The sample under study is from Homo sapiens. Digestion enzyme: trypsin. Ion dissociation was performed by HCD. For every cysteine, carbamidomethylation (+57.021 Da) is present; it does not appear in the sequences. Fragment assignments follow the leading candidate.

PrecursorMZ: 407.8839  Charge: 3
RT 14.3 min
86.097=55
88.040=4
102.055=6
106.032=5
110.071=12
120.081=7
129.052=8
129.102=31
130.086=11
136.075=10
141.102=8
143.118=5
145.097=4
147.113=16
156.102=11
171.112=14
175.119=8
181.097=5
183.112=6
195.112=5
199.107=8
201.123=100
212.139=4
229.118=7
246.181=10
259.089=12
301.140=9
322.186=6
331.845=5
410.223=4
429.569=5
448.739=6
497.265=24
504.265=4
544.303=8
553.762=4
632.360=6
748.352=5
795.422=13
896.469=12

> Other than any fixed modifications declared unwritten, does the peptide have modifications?
None.

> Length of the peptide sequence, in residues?
The peptide is 10 residues long.

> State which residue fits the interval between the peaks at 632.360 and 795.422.
The spacing comes out at 163.062. That corresponds to tyrosine (Y), residue mass 163.063.

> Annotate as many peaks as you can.
L/I immonium (86.097) | a1 (88.040) | E immonium (102.055) | y1-H2O (129.102) | y1-NH3 (130.086) | Y immonium (136.075) | y1 (147.113) | internal PT-CO (171.112) | internal PT-H2O (181.097) | internal PT (199.107) | a2 (201.123) | b2 (229.118) | y2 (246.181) | y8 3+ (331.845) | y7 2+ (448.739) | y8 2+ (497.265) | y4 (504.265) | y5 (632.360) | internal PTYKEE (748.352) | y6 (795.422) | y7 (896.469)

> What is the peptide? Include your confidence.
DIPTYKEEVK
Posterior probability: 99%